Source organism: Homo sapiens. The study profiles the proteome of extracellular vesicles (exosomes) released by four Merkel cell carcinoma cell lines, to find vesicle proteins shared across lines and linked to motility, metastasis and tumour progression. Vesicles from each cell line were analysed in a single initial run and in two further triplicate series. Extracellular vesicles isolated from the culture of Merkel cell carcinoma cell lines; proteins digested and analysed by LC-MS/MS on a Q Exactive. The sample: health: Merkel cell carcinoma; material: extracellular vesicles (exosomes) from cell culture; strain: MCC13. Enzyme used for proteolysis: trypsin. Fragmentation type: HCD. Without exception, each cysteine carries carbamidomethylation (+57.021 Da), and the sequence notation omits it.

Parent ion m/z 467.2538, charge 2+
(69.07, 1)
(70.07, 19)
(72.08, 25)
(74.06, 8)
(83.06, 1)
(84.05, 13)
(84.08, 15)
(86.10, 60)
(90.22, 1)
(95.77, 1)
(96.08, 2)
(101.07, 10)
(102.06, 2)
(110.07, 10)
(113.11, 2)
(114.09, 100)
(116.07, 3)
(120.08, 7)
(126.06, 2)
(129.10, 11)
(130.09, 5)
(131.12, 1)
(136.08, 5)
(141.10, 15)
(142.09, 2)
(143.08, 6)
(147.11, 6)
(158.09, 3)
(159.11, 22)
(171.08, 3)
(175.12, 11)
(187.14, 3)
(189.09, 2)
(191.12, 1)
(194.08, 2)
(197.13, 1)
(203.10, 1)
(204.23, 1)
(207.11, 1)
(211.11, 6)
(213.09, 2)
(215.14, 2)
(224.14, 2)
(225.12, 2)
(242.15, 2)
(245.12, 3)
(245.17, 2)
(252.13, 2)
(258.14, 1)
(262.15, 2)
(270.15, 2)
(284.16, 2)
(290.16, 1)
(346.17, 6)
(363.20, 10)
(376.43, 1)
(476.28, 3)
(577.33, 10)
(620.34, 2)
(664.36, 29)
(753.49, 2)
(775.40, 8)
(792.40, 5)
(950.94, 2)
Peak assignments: 175.12 y(1) +R, 262.15 y(2) +S, 363.20 y(3) +T, 476.28 y(4) +I, 577.33 y(5) +T, 664.36 y(6) +S, 142.09 b(1) +(ac)-V, 270.15 b(2) +Q, 158.09 y(1)-NH3, 245.12 y(2)-NH3, 346.17 y(3)-NH3, 775.40 y(7)-NH3, 252.13 b(2)-H2O, 114.09 a(1), 242.15 a(2), 171.08 internal-ST-H2O, 187.14 internal-TI-CO, 189.09 internal-ST, 197.13 internal-TI-H2O, 215.14 internal-TI, 72.08 imm(V), 74.06 imm(T), 84.05 imm(Q-NH3), 86.10 imm(L/I), 101.07 imm(Q)
Candidate: (ac)-VQSTITSR
Assignment confidence: secure
Precursor error: +0.4 ppm; Explained intensity: 65%; Cleavages seen: 7 of 7; Organism: Homo sapiens; Measured neutral mass: 932.493 Da